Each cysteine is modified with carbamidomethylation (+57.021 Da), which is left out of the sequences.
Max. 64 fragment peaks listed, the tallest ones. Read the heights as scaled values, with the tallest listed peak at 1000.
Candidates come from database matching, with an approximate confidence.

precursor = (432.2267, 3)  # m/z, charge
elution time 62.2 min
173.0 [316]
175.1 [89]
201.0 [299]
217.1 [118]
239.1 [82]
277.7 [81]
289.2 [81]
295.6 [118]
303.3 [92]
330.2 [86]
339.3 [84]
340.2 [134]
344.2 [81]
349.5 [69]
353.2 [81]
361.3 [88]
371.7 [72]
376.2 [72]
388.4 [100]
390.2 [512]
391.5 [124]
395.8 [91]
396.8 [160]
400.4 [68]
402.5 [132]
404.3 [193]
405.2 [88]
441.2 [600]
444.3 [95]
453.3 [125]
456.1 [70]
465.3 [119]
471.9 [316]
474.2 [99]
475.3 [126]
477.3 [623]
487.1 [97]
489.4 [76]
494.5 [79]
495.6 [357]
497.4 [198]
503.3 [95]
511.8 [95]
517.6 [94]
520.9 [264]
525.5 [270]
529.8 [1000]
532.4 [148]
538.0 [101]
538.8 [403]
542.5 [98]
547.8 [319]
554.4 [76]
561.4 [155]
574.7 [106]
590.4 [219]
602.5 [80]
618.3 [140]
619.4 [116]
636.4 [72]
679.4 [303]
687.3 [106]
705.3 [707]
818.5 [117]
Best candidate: SLEFLDLSTNR
Reliability: almost certain
Elemental formula: C56H91N15O20
Mass error: +1.4 ppm
Share of listed intensity explained: 33%
Backbone bonds with an ion: 5 of 10
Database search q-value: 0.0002
Measured neutral mass: 1293.658 Da
Residues the ladder does not order: S1-L2, F4-S8
Annotation: 173.0 a2, 175.1 y1, 201.0 b2, 239.1 y4^2 or b4^2, 289.2 y2, 295.6 y5^2 or b5^2, 330.2 b3, 344.2 b6-18^2 or y6-18^2, 353.2 y6^2 or b6^2, 390.2 y3, 453.3 b8^2, 477.3 y4 or b4, 547.8 y9^2, 590.4 y5 or b5, 705.3 y6 or b6, 818.5 y7 or b7

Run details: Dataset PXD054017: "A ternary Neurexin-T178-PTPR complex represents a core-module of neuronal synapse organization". Species in the dataset: Mus musculus and Rattus norvegicus. Digestion was done with trypsin. Fragmentation type: CID. The fragment scans are low resolution (about ±0.5 m/z).